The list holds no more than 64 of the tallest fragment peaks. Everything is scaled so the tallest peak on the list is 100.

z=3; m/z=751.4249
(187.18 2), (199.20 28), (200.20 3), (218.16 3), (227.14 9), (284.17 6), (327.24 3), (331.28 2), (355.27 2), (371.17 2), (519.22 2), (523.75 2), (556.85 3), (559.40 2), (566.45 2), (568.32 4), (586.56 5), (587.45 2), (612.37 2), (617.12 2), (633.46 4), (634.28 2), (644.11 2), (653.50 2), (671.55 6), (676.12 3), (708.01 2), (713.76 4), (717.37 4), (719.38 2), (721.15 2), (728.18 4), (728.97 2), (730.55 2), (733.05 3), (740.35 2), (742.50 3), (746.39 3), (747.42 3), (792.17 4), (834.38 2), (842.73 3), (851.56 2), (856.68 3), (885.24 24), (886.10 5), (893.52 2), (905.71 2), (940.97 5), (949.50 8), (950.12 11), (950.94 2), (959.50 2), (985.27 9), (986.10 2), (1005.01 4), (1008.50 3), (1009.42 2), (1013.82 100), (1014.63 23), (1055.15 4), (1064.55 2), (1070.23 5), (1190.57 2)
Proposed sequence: LIGAEGEQLGIISRNDAIALAK (confidence 99%)
Modifications: none
Elemental formula: C98H170N28O32
Mass error: -0.3 ppm
Backbone bonds with an ion: 10 of 21
Source protein: Translation initiation factor IF-3 (infC, Q728R6)
Location: 23-44
Precursor neutral mass: 2251.253 Da
Residues the ladder does not order: G10-L20, A21-K22
Interpreted peaks:
(187.18 2) (none), (199.20 28) (a2), (200.20 3) (none), (218.16 3) (y2), (227.14 9) (b2), (284.17 6) (b3), (327.24 3) (none), (331.28 2) (none), (355.27 2) (b4), (371.17 2) (none), (519.22 2) (none), (523.75 2) (none), (556.85 3) (none), (559.40 2) (none), (566.45 2) (none), (568.32 4) (y6-H2O), (586.56 5) (none), (587.45 2) (none), (612.37 2) (none), (617.12 2) (none), (633.46 4) (none), (634.28 2) (none), (644.11 2) (none), (653.50 2) (none), (671.55 6) (y13++), (676.12 3) (none), (708.01 2) (none), (713.76 4) (none), (717.37 4) (none), (719.38 2) (none), (721.15 2) (none), (728.18 4) (y14++), (728.97 2) (none), (730.55 2) (none), (733.05 3) (none), (740.35 2) (none), (742.50 3) (none), (746.39 3) (none), (747.42 3) (none), (792.17 4) (y15++), (834.38 2) (none), (842.73 3) (none), (851.56 2) (none), (856.68 3) (y16++), (885.24 24) (y17++), (886.10 5) (none), (893.52 2) (none), (905.71 2) (none), (940.97 5) (none), (949.50 8) (y18++), (950.12 11) (none), (950.94 2) (none), (959.50 2) (none), (985.27 9) (y19++), (986.10 2) (none), (1005.01 4) (none), (1008.50 3) (none), (1009.42 2) (none), (1013.82 100) (y20++), (1014.63 23) (none), (1055.15 4) (none), (1064.55 2) (b11-NH3), (1070.23 5) (y21++), (1190.57 2) (none)

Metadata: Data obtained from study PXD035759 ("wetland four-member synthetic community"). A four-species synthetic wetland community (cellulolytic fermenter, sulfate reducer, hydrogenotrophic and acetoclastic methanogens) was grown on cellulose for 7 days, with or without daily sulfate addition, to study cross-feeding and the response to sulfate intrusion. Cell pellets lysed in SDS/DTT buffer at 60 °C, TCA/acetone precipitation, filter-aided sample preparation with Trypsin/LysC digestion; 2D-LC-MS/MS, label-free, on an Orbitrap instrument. The sample: organism: Ruminiclostridium cellulolyticum + Desulfovibrio vulgaris + Methanospirillum hungatei + Methanosaeta concilii; strain: H10 + Hildenborough + JF-1 + GP6; material: cells (quad-culture cell pellet); medium: modified VM medium with 10 g/L cellulose. The proteins were cleaved with trypsin. Fragmentation: HCD; instrument: LTQ Orbitrap Elite. Fragment m/z values are accurate only to about 0.5.